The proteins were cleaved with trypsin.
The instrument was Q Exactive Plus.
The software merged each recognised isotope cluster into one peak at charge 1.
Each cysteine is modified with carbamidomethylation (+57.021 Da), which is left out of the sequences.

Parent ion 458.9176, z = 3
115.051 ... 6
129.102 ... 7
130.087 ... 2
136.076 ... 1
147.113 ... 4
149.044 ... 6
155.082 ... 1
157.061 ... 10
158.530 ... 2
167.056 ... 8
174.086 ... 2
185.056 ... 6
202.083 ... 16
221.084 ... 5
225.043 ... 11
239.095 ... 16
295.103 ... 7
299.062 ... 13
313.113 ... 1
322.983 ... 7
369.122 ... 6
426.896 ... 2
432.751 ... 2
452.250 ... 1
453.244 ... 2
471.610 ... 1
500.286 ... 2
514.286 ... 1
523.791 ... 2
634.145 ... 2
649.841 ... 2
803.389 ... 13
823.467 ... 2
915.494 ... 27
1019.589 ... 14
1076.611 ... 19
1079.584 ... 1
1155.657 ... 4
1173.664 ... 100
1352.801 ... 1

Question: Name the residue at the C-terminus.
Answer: K = lysine.

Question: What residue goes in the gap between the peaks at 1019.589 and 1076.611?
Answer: Observed difference: 57.022. Matching residue: glycine (G). Residue mass: 57.021.

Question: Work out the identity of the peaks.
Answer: 147.11 y1, 452.25 y4, 823.47 y7, 1019.59 y9, 1076.61 y10, 1173.66 y11, 202.08 b2, 129.10 y1-H2O, 130.09 y1-NH3, 1155.66 y11-H2O, 185.06 b2-NH3, 174.09 a2, 453.24 precursor-NH3^3+, 155.08 int. PG, 136.08 imm Y

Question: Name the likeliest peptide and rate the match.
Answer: {"SNPGPVKDKAAYK": "99%"}

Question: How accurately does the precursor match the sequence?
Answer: The theoretical value, m/z 458.9174, yields a relative error of +0.5 ppm.

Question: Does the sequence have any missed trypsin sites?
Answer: Missed cleavage count: 2; located after K7 and K9.